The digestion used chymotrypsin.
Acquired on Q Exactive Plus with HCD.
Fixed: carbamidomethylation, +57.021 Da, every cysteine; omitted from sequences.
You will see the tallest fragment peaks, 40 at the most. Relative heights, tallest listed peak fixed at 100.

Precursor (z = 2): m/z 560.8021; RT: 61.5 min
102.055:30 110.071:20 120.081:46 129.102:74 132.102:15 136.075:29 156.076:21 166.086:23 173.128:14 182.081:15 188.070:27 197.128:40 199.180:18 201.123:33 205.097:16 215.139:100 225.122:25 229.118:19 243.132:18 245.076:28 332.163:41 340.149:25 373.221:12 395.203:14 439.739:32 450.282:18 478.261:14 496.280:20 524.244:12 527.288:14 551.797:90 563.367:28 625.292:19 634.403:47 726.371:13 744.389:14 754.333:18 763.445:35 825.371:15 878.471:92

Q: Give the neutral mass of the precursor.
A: 1119.590 Da, calculated as (m/z − 1.00728) × 2.

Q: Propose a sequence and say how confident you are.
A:
#1 ELDEALRKF [99%]

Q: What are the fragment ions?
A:
* 166.09 = y1+
* 450.28 = y3+
* 563.37 = y4+
* 634.40 = y5+
* 763.45 = y6+
* 878.47 = y7+
* 439.74 = y7++
* 496.28 = y8++
* 243.13 = b2+
* 478.26 = b8++
* 373.22 = y6-H2O++
* 225.12 = b2-H2O+
* 340.15 = b3-H2O+
* 102.06 = a1+
* 215.14 = a2+
* 551.80 = p-H2O++
* 201.12 = internal LD-CO
* 229.12 = internal LD
* 245.08 = internal DE
* 120.08 = imm(F)

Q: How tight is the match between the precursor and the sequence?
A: We calculate m/z 560.8035, so the error is -2.5 ppm.